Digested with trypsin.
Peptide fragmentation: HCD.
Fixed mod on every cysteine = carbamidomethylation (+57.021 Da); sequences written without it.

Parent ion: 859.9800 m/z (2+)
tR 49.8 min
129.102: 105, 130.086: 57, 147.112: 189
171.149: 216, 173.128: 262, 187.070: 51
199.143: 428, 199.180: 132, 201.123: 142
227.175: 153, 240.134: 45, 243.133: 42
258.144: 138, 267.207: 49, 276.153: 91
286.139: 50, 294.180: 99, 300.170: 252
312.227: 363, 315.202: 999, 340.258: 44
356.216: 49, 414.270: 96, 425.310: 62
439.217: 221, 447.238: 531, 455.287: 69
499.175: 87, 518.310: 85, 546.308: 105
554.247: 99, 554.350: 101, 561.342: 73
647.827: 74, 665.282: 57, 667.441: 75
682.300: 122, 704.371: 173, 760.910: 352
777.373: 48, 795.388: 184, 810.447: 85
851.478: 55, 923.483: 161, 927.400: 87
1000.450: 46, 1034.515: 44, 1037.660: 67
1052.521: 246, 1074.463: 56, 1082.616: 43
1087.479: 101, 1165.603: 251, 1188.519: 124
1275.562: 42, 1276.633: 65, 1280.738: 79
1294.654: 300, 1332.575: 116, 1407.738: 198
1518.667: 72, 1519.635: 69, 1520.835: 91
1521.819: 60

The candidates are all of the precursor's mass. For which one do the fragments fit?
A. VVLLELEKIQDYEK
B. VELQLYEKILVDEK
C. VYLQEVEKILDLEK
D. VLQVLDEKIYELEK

Selected: A, VVLLELEKIQDYEK.

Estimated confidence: near certain
Ions assigned: 129.102 (y1-18); 130.086 (y1-17); 147.112 (y1); 171.149 (a2); 199.143 (b2); 199.180 (int(LL-28)); 227.175 (int(LL)); 243.133 (int(LE)); 258.144 (y2-18); 276.153 (y2); 312.227 (b3); 356.216 (int(LLE)); 425.310 (b4); 439.217 (y3); 455.287 (int(VLLE)); 554.247 (y4); 554.350 (b5); 647.827 (y10(2+)); 665.282 (y5-17); 667.441 (b6); 682.300 (y5); 704.371 (y11(2+)); 760.910 (y12(2+)); 777.373 (y6-18); 795.388 (y6); 810.447 (y13(2+)); 851.478 (prec-17(2+)); 923.483 (y7); 1034.515 (y8-18); 1037.660 (b9); 1052.521 (y8); 1165.603 (y9); 1276.633 (y10-18); 1280.738 (b11); 1294.654 (y10); 1407.738 (y11); 1520.835 (y12)